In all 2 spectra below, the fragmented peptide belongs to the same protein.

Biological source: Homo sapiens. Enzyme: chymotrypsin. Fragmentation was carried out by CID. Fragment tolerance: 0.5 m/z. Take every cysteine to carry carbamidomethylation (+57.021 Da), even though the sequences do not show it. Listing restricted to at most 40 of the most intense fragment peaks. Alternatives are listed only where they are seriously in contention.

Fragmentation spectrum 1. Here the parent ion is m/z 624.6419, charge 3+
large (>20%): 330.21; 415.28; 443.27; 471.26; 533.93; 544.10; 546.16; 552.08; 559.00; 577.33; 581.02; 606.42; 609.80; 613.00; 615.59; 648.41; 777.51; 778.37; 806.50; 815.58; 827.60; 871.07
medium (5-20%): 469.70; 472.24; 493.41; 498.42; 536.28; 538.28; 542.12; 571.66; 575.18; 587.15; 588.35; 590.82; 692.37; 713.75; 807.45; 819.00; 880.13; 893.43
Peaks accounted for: y5+ = 577.33 | y6+ = 692.37 | y7+ = 806.50 | y14++ = 815.58 | y14+++ = 544.10 | y15++ = 880.13 | y15+++ = 587.15 | b4+ = 536.28 | b7++ = 469.70 | b9++ = 533.93 | b10++ = 590.82 | b11++ = 648.41 | b12++ = 713.75 | b14++ = 827.60 | b14+++ = 552.08 | b15++ = 871.07 | b8++ or y13+++ = 498.42 | y7+ M+1 = 807.45
Interpretation: LEHRLECGANDMKVSL
Assignment confidence: confident

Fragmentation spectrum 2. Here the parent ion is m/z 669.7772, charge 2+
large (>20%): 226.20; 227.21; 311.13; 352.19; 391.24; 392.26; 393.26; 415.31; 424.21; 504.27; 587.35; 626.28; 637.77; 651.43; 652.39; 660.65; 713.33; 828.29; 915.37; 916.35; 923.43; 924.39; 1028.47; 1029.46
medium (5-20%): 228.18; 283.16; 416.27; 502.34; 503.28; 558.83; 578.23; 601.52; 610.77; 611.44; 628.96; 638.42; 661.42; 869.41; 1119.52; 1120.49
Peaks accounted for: y7+ = 828.29 | y8+ = 915.37 | y9+ = 1028.47 | b2+ = 311.13 | b3+ = 424.21 | b7+ = 869.41 | b8+ = 1029.46 | b9++ = 558.83 | a2+ = 283.16 | b10++ or y10-H2O++ = 587.35 | y5+ or b5+ = 626.28 | y6+ or b6+ = 713.33 | parent-H2O++ = 660.65 | y8+ M+1 = 916.35
Interpretation: M(ox)YLSDSRCSGF
Assignment confidence: confident

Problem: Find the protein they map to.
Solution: Uromodulin (UMOD, P07911).

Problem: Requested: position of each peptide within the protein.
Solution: LEHRLECGANDMKVSL (329-344), MYLSDSRCSGF (359-369).

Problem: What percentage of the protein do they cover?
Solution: 27 of 640 residues, which is 4%.